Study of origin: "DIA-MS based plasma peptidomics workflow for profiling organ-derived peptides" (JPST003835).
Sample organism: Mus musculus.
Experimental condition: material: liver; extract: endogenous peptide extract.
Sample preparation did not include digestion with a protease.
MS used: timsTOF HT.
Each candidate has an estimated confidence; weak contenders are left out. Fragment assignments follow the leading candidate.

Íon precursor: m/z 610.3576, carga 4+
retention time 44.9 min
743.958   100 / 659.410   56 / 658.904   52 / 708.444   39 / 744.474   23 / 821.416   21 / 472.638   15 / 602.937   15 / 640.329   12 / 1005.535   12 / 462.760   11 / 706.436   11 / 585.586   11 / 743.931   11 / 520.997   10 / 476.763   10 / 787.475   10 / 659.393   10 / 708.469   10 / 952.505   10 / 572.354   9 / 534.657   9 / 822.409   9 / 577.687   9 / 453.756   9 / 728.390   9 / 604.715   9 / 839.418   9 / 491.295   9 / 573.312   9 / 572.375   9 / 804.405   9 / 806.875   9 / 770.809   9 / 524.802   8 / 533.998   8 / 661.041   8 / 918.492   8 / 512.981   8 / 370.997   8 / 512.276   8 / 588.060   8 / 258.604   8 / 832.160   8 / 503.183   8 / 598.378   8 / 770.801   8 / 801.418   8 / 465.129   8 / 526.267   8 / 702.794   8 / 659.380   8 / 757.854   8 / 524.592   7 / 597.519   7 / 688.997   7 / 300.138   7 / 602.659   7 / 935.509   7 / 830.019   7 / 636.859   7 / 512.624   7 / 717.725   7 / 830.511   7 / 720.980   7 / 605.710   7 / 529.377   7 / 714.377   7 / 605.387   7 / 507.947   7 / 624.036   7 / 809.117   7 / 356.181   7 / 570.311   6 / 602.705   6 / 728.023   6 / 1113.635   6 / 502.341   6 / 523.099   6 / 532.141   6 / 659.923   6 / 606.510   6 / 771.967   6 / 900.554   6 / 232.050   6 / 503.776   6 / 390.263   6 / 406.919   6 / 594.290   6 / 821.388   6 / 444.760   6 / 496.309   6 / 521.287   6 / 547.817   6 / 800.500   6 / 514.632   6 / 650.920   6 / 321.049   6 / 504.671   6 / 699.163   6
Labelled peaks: y_6 (659.380); y_7 (787.475); y_8 (900.554); y_12++ (658.904); y_13++ (708.444); y_13+++ (472.638); y_14++ (743.958); y_14+++ (496.309); y_15++ (800.500); y_15+++ (533.998); b_8 (839.418); b_9 (952.505); b_9++ (476.763); b_10++ (512.276); y_10-NH3++ (572.354); b_8-H2O (821.416); b_8-NH3 (822.409); b_10-H2O (1005.535); y_12++ isotope (659.410)
Candidate: EALKQPDGIAVVGIFLKIGREKG (prob. 0.90)
PTMs: none | Precursor mass error: -1.8 ppm | Intensity explained: 38% | Backbone bonds with an ion: 7 of 22 | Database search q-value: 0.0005 | Protein: Carbonic anhydrase 3 (Ca3, P16015) | Location: 132-154 | Organism: Mus musculus